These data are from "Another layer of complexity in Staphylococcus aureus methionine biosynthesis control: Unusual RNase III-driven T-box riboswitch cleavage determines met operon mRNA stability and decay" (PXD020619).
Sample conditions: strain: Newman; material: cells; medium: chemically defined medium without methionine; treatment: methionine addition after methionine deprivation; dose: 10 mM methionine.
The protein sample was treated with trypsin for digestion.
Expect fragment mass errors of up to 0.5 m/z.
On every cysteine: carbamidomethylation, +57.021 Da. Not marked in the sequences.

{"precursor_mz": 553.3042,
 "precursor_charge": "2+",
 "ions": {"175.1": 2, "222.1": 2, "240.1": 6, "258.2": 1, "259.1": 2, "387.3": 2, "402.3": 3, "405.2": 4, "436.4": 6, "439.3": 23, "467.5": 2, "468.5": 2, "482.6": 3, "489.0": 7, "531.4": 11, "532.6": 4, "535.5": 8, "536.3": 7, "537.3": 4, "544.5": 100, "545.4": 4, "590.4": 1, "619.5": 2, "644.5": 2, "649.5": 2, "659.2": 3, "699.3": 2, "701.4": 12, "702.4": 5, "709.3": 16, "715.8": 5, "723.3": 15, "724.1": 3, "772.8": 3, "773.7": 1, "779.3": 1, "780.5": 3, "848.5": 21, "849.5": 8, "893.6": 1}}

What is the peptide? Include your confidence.
EKFGIELNR (confident, 99%)

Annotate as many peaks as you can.
240.1 b2-H2O, 258.2 b2, 387.3 b3-H2O, 402.3 y3, 405.2 b3, 489.0 y8^2, 531.4 y4, 532.6 y4 M+1, 544.5 precursor-H2O^2, 644.5 y5, 701.4 y6, 702.4 y6 M+1, 848.5 y7, 849.5 y7 M+1

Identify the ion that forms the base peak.
Ion: precursor-H2O^2. m/z: 544.5. Corresponds to the whole peptide after loss of water.

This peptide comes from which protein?
UDP-N-acetylenolpyruvoylglucosamine reductase (murB, A6QF47), residues 287 to 295.